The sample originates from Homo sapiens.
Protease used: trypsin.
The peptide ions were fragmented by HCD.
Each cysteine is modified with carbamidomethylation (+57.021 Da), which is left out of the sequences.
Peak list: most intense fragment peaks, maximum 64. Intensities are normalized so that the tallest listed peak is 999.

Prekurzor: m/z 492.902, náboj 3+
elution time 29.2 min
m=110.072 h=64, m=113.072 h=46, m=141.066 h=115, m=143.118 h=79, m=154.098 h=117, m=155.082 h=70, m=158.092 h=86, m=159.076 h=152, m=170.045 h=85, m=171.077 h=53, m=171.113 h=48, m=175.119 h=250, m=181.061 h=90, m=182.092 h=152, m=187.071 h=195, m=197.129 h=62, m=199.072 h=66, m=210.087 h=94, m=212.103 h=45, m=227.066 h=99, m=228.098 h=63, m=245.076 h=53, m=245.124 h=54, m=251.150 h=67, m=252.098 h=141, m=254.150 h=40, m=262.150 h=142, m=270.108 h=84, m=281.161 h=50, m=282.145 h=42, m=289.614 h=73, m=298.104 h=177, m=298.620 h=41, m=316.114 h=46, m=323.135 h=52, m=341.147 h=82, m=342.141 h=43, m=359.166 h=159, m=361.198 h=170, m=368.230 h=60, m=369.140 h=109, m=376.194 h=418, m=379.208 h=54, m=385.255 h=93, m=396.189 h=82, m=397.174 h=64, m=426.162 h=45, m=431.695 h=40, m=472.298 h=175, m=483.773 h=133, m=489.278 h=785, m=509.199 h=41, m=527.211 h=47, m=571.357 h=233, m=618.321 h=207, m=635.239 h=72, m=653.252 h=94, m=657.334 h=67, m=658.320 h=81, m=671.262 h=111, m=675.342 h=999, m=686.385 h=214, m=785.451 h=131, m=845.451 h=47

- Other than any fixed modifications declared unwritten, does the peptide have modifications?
  No, nothing to report.

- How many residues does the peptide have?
  It has 15 residues.

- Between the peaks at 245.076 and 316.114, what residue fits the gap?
  With a residue mass of 71.037, alanine (A) matches the gap of 71.038.

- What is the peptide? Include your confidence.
  EDAAGTSGLGELNSR
Match confidence: 99%

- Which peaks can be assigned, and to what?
  * 141.066 = internal-GT-H2O
* 143.118 = internal-GL-CO
* 158.092 = y1-NH3
* 159.076 = internal-GT
* 171.113 = internal-GL
* 175.119 = y1
* 187.071 = internal-DA
* 227.066 = b2-H2O
* 245.076 = b2
* 245.124 = y2-NH3
* 262.150 = y2
* 298.104 = b3-H2O
* 316.114 = b3
* 359.166 = y3-NH3
* 369.140 = b4-H2O
* 376.194 = y3
* 426.162 = b5-H2O
* 489.278 = y4
* 527.211 = b6-H2O
* 618.321 = y5
* 657.334 = y6-H2O
* 658.320 = y6-NH3
* 671.262 = b8-H2O
* 675.342 = y6
* 845.451 = y8

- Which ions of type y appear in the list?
  y1, y2, y3, y4, y5, y6 and y8.